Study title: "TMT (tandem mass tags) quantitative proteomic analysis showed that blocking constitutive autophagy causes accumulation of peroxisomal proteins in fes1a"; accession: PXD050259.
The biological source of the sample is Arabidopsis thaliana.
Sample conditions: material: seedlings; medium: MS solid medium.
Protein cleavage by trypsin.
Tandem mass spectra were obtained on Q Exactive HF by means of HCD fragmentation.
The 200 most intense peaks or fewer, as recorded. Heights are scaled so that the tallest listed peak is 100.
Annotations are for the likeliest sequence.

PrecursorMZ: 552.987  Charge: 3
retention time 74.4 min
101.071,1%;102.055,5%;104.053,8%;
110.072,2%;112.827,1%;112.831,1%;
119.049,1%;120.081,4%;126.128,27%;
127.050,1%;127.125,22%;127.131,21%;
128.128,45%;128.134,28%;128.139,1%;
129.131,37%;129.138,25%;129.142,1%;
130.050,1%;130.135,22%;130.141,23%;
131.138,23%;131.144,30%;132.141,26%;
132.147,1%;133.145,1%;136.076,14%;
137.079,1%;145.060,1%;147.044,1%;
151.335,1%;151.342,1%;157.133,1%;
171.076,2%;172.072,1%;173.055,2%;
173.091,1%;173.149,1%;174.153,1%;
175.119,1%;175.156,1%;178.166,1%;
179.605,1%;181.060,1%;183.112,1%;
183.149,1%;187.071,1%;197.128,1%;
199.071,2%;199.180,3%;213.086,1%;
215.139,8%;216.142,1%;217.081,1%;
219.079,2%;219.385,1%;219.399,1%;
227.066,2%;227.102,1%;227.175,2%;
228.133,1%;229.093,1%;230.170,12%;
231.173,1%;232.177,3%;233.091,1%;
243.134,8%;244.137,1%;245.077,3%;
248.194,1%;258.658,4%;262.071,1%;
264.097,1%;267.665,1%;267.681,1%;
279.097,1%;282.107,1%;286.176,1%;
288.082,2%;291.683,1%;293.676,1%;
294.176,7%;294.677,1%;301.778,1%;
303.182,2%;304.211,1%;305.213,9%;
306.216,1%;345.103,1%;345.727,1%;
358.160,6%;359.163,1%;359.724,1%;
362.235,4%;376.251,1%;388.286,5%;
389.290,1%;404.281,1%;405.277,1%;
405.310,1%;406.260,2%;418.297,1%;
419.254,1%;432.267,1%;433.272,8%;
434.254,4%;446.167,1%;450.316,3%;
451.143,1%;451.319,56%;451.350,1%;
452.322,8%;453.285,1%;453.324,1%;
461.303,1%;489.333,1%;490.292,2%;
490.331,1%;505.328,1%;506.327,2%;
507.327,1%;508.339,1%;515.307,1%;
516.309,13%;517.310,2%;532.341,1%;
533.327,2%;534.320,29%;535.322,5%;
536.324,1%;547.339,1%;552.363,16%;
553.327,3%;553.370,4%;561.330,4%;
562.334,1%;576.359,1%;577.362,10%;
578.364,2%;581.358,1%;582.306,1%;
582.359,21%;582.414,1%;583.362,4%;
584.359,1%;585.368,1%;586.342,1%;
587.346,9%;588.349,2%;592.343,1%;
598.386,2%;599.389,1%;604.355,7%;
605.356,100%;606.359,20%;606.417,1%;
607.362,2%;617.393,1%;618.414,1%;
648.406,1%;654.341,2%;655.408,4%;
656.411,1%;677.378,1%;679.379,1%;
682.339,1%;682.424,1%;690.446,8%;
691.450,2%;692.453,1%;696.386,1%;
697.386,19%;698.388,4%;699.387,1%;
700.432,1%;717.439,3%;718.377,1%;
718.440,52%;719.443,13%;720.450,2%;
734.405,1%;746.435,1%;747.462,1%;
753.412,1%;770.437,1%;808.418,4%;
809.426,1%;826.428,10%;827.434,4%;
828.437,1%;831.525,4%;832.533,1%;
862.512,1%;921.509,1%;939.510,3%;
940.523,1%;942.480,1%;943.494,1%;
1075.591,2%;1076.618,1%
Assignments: [(605.356, "b4"), (451.319, "y1"), (718.440, "b5"), (128.128, "tag reporter"), (129.131, "tag reporter"), (131.144, "tag reporter"), (534.320, "b3"), (128.134, "tag reporter"), (126.128, "tag reporter"), (132.141, "tag reporter"), (129.138, "tag reporter"), (131.138, "tag reporter"), (130.141, "tag reporter"), (127.125, "tag reporter"), (130.135, "tag reporter"), (127.131, "tag reporter"), (582.359, "y2"), (606.359, "b4 isotope"), (697.386, "y3"), (719.443, "b5 isotope"), (516.309, "b3-H2O"), (577.362, "a4"), (826.428, "y4"), (305.213, "whole tag"), (587.346, "b4-H2O"), (690.446, "a5"), (433.272, "b2"), (243.134, "internal LE"), (104.053, "imm M"), (215.139, "internal LE-CO"), (452.322, "y1 isotope"), (358.160, "internal LED"), (102.055, "imm E"), (535.322, "b3 isotope"), (698.388, "y3 isotope"), (831.525, "b6"), (808.418, "y4-H2O"), (583.362, "y2 isotope"), (362.235, "b1"), (827.434, "y4 isotope"), (245.077, "internal ED"), (199.180, "internal IL-CO"), (939.510, "y5"), (227.066, "internal ED-H2O"), (607.362, "b4 2nd isotope"), (227.175, "internal IL"), (517.310, "b3-H2O isotope"), (506.327, "a3"), (588.349, "b4-H2O isotope"), (578.364, "a4 isotope"), (720.450, "b5 2nd isotope"), (691.450, "a5 isotope"), (1075.591, "b8"), (217.081, "internal ED-CO"), (405.277, "a2"), (679.379, "y3-H2O"), (809.426, "y4-H2O isotope"), (832.533, "b6 isotope"), (453.324, "y1 2nd isotope"), (699.387, "y3 2nd isotope"), (291.683, "y2++"), (536.324, "b3 2nd isotope"), (359.163, "internal LED isotope"), (306.216, "whole tag isotope"), (133.145, "tag reporter"), (244.137, "internal LE isotope"), (921.509, "y5-H2O"), (700.432, "b5-H2O"), (128.139, "tag reporter"), (286.176, "internal TAI"), (129.142, "tag reporter"), (828.437, "y4 2nd isotope"), (216.142, "internal LE-CO isotope"), (173.091, "internal AT"), (132.147, "tag reporter"), (507.327, "a3 isotope"), (692.453, "a5 2nd isotope")]
Hits:
  [+304.2071]-GATAILEDMK[+304.2071] [99%]
Modified residues: a TMTpro tag on the N-terminus and a TMTpro tag on K10
Monoisotopic mass: 1655.9413 Da
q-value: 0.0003
Observed mass: 1655.939 Da
Order not shown by the fragments: none